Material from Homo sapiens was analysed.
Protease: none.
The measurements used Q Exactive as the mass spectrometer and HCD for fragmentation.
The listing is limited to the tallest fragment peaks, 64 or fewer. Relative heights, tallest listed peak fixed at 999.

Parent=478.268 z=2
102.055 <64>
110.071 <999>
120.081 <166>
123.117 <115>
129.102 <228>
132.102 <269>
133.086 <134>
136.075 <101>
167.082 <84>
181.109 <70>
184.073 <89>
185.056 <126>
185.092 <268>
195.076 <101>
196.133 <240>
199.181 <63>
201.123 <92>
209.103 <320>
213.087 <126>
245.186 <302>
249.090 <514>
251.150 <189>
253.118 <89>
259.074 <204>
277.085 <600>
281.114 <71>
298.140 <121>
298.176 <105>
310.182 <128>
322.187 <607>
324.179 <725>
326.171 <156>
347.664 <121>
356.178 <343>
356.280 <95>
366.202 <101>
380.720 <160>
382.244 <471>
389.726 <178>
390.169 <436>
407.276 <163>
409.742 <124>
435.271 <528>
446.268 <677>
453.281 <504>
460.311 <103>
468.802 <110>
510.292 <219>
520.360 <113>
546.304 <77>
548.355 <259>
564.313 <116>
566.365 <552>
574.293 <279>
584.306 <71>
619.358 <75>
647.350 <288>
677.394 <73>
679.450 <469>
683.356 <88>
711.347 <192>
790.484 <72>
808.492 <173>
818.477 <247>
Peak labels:
132.102: y1 +L
245.186: y2 +L
382.244: y3 +H
453.281: y4 +A
566.365: y5 +L
679.450: y6 +L
808.492: y7 +E
277.085: b2 +M[+15.9949]E
390.169: b3 +L
574.293: b5 +LA
711.347: b6 +H
356.178: b6++
435.271: y4-H2O
790.484: y7-H2O
213.087: b2-CH4SO
259.074: b2-H2O
326.171: b3-CH4SO
510.292: b5-CH4SO
647.350: b6-CH4SO
249.090: a2
683.356: a6
446.268: parent-CH4SO++
181.109: internal AH-CO
209.103: internal AH
251.150: internal HL
322.187: internal LAH
102.055: immonium E
110.071: immonium H
Peptide: M[+15.9949]ELLAHLL [0.99]
Chemical formula: C43H74N10O12S | Monoisotopic mass: 954.5208 Da | From protein: Glutathione S-transferase kappa 1 (GSTK1, Q9Y2Q3) | Observed mass: 954.521 Da | Order taken from the database: none